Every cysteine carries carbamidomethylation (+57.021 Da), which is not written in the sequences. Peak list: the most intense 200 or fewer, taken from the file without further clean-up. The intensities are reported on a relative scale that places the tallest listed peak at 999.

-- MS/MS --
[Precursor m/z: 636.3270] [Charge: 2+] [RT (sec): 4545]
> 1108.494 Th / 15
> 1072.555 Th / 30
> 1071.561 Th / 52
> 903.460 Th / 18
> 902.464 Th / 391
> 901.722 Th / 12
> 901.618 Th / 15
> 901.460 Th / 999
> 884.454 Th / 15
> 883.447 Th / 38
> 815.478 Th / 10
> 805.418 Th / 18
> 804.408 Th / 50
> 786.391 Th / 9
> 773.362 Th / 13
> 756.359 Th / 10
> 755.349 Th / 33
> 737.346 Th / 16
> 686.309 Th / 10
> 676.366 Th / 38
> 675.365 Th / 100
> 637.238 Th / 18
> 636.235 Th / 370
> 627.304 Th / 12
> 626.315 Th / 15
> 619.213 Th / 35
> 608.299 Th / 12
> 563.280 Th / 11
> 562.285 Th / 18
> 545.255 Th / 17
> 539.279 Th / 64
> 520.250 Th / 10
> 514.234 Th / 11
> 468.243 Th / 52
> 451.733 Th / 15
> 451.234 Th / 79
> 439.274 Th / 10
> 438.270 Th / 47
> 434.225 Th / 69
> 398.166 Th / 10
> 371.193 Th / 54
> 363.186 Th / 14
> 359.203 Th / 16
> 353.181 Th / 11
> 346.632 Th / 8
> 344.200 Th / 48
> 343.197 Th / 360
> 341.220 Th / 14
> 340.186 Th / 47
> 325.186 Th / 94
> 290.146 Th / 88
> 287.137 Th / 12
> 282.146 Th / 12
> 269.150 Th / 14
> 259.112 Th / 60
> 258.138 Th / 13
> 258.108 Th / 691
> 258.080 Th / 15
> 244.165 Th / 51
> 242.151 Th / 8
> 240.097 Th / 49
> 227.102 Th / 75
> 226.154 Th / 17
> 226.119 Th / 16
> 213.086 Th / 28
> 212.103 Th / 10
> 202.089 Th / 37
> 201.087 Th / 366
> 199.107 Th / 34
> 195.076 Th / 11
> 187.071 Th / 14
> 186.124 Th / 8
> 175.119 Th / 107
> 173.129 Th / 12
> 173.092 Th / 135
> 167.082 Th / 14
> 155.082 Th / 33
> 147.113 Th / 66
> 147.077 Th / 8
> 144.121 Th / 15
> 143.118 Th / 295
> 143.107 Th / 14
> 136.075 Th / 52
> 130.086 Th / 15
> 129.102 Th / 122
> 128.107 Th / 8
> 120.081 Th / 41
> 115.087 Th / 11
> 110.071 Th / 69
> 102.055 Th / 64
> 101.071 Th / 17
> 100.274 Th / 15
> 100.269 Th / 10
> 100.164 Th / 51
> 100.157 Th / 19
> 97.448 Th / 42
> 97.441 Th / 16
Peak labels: 147.113 = y1 +K, 363.186 = y3 +SE, 434.225 = y4 +A, 562.285 = y5 +Q, 675.365 = y6 +L, 804.408 = y7 +E, 901.460 = y8 +P, 451.234 = y8^2, 1071.561 = y10 +GI, 201.087 = b2 +AE, 258.108 = b3 +G, 371.193 = b4 +I, 468.243 = b5 +P, 129.102 = y1-H2O, 130.086 = y1-NH3, 545.255 = y5-NH3, 786.391 = y7-H2O, 883.447 = y8-H2O, 240.097 = b3-H2O, 353.181 = b4-H2O, 173.092 = a2, 343.197 = a4, 187.071 = internal EG, 199.107 = internal PE-CO, 227.102 = internal PE, 242.151 = internal LQ, 287.137 = internal QAS, 340.186 = internal IPE, 539.279 = internal PELQA, 626.315 = internal PELQAS, 101.071 = Q immonium, 102.055 = E immonium, 202.089 = b2 M+1, 259.112 = b3 M+1, 344.200 = a4 M+1, 451.733 = y8^2 M+1, 676.366 = y6 M+1, 805.418 = y7 M+1, 884.454 = y8-H2O M+1, 902.464 = y8 M+1, 903.460 = y8 M+2, 1072.555 = y10 M+1
Assignment: AEGIPELQASEK (99%)
Mods: none
Theoretical neutral mass: 1270.6405 Da
Bond coverage: 9 of 11
From protein: G protein-regulated inducer of neurite outgrowth 1 (Gprin1, Q3UNH4)
Species: Mus musculus
Order taken from the database: A1-E2, S10-E11

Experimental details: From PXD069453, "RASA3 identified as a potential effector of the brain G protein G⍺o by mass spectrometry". Derived from Mus musculus. Enzymatic digestion was performed using trypsin. Precursors were fragmented using HCD; instrument: Q Exactive Plus.